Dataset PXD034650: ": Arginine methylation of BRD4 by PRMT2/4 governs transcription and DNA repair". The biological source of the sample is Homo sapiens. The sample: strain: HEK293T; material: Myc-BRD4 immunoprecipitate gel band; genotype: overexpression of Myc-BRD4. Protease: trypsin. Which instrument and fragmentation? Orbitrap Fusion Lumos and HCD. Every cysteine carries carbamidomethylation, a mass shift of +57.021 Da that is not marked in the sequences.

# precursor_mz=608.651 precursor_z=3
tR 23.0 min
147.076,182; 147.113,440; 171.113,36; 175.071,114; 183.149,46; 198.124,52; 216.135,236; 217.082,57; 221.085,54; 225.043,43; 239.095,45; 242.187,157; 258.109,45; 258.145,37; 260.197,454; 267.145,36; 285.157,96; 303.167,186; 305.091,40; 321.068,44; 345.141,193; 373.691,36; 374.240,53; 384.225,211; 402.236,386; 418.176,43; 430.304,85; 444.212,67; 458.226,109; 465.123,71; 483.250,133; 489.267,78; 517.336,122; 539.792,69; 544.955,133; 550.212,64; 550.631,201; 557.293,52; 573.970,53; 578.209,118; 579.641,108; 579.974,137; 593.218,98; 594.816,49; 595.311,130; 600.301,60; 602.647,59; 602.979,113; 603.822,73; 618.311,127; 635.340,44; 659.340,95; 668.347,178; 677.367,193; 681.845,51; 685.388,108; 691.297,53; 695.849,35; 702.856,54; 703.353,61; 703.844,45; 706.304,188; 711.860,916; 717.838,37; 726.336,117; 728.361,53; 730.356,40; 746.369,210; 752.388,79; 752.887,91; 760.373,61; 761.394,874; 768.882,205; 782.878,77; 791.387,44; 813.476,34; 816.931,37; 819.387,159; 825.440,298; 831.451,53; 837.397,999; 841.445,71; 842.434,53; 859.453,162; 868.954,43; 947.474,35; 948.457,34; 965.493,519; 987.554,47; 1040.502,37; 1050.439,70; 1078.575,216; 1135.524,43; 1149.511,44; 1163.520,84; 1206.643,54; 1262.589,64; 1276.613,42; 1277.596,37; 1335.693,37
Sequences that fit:
1) SSKVSEQLKCCSGILK | 99%
Molecular formula: C75H134N22O26S2
Calculated monoisotopic mass: 1822.9281 Da
Matched intensity: 83%
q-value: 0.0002
Protein: Bromodomain-containing protein 4 (BRD4, O60885)
Observed mass: 1822.931 Da
Stretches of unproven order: none
Peak assignments: 837.40 y7, 711.86 y12++, 761.39 y13++, 965.49 y8, 260.20 y2, 147.11 y1, 402.24 b4, 825.44 y14++, 216.14 internal SK, 1078.58 y9, 384.23 b4-H2O, 746.37 b7, 550.63 y14+++, 345.14 internal SEQ, 677.37 y6, 303.17 b3, 147.08 a2, 668.35 y11++, 859.45 b8, 819.39 y7-H2O, 242.19 y2-H2O, 579.97 y15+++ 13C, 483.25 y8++, 595.31 y10-NH3++, 618.31 b6, 517.34 y5, 726.34 b13++, 175.07 b2, 602.98 precursor-NH3+++, 458.23 internal SEQL, 579.64 y15+++, 285.16 b3-H2O, 659.34 y11-H2O++, 752.89 y13-NH3++, 430.30 y4, 752.39 y13-H2O++, 489.27 b5, 782.88 b14++, 603.82 y10++, 465.12 internal CCSG, 841.45 b8-H2O, 539.79 y9++, 444.21 internal VSEQ, 703.35 y12-NH3++, 600.30 b6-H2O, 602.65 precursor-H2O+++, 217.08 internal SE, 702.86 y12-H2O++, 1206.64 y10, 374.24 a4, 842.43 b8-NH3, 728.36 b7-H2O, 198.12 internal SK-H2O, 594.82 y10-H2O++, 987.55 b9, 258.11 internal EQ, 321.07 internal CC, 868.95 y15++, 418.18 internal CSGI, 305.09 internal CSG, 258.15 internal SGI, 816.93 y14-NH3++, 171.11 internal GI, 373.69 b7++, 947.47 y8-H2O